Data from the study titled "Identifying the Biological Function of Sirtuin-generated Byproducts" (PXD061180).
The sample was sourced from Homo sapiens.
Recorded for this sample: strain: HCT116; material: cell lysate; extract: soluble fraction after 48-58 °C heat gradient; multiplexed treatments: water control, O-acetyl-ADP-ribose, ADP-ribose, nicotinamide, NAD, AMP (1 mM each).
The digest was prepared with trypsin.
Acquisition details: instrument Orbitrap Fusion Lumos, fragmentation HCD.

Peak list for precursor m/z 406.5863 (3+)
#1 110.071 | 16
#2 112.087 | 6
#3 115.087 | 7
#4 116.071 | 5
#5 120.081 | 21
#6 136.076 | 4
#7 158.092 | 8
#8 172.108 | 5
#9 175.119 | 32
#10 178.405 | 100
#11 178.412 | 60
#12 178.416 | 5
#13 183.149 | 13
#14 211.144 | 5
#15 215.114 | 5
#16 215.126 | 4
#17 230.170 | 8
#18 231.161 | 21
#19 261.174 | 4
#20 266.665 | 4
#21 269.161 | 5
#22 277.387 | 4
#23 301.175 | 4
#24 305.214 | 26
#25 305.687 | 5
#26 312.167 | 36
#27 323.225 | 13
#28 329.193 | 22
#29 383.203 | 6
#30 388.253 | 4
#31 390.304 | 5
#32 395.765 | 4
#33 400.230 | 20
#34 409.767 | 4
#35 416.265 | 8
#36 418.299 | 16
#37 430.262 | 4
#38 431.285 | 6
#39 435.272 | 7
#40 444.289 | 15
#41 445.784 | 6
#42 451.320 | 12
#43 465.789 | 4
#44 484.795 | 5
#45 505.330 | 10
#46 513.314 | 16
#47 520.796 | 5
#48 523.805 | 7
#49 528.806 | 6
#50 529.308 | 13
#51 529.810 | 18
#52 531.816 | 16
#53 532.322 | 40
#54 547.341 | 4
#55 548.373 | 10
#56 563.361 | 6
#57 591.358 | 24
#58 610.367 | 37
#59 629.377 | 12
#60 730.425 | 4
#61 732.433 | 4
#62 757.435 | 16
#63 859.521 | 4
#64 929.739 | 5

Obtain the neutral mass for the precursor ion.
1216.737 Da, the result of (m/z minus 1.00728) times 3.

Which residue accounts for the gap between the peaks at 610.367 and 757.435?
Delta = 147.068; match: phenylalanine (F) (residue mass 147.068).

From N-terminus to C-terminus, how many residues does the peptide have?
Length: 8 residues.

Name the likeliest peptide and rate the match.
  (tmtpro)-RFPLAPGR - 0.99

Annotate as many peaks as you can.
- 175.119: y1
- 329.193: y3
- 400.230: y4
- 513.314: y5
- 610.367: y6
- 305.687: y6^2
- 757.435: y7
- 231.161: b1^2
- 409.767: b4^2
- 158.092: y1-17
- 215.114: y2-17
- 312.167: y3-17
- 383.203: y4-17
- 591.358: b2-17
- 112.087: Imm-R-17
- 120.081: Imm-F
- 305.214: intact tag

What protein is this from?
2-(3-amino-3-carboxypropyl)histidine synthase subunit 2 (DPH2, Q9BQC3), residues 202 to 209.